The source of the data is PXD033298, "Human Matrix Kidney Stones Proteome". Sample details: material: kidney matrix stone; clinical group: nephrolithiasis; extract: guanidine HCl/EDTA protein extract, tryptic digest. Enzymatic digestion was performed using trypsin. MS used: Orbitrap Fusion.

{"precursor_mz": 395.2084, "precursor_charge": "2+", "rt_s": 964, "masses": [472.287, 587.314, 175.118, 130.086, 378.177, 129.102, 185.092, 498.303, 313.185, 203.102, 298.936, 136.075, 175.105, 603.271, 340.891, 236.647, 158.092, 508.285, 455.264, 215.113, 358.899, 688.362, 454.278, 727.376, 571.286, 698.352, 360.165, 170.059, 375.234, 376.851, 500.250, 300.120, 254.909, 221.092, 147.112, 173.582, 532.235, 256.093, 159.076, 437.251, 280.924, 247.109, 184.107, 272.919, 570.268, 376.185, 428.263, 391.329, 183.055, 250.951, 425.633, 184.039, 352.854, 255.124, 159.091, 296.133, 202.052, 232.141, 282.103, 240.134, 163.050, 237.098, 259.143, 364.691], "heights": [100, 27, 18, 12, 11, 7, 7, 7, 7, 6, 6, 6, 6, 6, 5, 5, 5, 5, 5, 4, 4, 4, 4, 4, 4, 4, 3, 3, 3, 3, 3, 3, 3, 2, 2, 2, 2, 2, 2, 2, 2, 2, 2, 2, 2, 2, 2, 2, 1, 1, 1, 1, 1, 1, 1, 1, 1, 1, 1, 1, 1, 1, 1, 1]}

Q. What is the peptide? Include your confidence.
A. TTDPTVR, confident

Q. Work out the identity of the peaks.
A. [(472.287, "y(4)"), (587.314, "y(5)"), (175.118, "y(1)"), (185.092, "b(2)-H2O"), (203.102, "b(2)"), (175.105, "a(2)"), (236.647, "y(4)++"), (158.092, "y(1)-NH3"), (455.264, "y(4)-NH3"), (688.362, "y(6)"), (454.278, "y(4)-H2O"), (375.234, "y(3)"), (300.120, "b(3)-H2O")]

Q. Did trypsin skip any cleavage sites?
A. No.

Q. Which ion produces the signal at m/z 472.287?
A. The ion at m/z 472.287 is y(4), corresponding to the last 4 residues (PTVR), charge 1+.

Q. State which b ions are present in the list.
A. b2.

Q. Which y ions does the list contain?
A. y1, y3, y4, y5 and y6.